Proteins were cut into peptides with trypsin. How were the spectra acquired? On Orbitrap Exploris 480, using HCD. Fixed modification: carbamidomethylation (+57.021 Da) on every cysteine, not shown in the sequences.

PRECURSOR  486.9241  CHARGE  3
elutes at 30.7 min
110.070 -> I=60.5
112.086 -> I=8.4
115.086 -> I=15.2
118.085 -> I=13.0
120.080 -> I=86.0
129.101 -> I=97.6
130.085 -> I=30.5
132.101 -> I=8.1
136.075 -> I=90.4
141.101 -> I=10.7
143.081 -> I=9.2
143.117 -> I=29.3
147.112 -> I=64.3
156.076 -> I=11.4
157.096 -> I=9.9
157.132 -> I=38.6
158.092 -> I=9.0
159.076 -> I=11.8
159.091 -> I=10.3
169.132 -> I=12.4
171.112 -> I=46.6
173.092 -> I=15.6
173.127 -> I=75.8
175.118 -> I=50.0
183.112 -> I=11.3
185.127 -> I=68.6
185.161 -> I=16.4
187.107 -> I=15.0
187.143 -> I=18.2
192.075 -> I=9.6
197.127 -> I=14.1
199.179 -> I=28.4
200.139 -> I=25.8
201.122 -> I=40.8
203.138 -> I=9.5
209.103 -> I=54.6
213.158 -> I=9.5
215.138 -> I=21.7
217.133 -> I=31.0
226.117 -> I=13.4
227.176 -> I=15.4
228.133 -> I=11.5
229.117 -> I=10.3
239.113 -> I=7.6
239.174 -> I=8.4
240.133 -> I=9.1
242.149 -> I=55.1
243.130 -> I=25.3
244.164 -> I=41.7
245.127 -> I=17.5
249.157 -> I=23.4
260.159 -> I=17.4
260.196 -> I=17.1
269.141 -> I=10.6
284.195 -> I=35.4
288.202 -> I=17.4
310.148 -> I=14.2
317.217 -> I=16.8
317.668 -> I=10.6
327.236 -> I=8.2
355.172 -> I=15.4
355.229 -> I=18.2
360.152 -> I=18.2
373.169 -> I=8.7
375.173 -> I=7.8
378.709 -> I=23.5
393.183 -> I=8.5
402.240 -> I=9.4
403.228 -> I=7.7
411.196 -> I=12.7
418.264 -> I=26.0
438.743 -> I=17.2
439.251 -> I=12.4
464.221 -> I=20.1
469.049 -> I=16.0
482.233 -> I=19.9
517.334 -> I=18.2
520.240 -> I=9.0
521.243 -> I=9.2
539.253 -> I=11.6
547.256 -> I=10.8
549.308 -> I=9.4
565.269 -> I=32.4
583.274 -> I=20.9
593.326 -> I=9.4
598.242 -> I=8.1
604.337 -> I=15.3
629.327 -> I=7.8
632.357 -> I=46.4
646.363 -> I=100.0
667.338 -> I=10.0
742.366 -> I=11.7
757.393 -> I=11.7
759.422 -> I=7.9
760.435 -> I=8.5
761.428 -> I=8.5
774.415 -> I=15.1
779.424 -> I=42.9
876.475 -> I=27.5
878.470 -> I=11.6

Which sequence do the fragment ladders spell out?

Neutral mass 1457.750 Da (precursor m/z 486.9241, 3+).

Start at 19.018 (water plus a proton) and follow the y series from the C-terminus:
y1 147.112: +128.094 = K
y2 260.196: +113.084 = L/I
y3 317.217: +57.021 = G
y4 418.264: +101.047 = T
y5 517.334: +99.070 = V
y6 632.357: +115.023 = D
y7 779.424: +147.067 = F
y8 876.475: +97.051 = P
From the last y ion up to MH+: 582.28 = an unassigned stretch

b ions in order from the N-terminus, measured from a proton (1.007):
b2 209.103: +208.096 = a gap (could be A + H, in either order)
b3 310.148: +101.045 = T
b4 411.196: +101.048 = T
b5 482.233: +71.037 = A
b6 583.274: +101.041 = T

Sequence with mass gaps: [gap 208.096]TTATPFDVTGLK. Each L may be isoleucine.

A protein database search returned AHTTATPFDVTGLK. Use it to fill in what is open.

- AH: calculated 208.096, observed 208.096
The peptide's calculated mass is 1457.751 Da.

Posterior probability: 0.99
Annotated peaks: 147.112 y1 | 260.196 y2 | 317.217 y3 | 418.264 y4 | 517.334 y5 | 632.357 y6 | 779.424 y7 | 876.475 y8 | 438.743 y8^2 | 209.103 b2 | 310.148 b3 | 411.196 b4 | 482.233 b5 | 583.274 b6 | 521.243 b10^2 | 129.101 y1-18 | 130.085 y1-17 | 201.122 y4-17^2 | 393.183 b4-18 | 464.221 b5-18 | 565.269 b6-18 | 360.152 int PFD | 373.169 int DVTG | 110.070 imm(H) | 120.080 imm(F)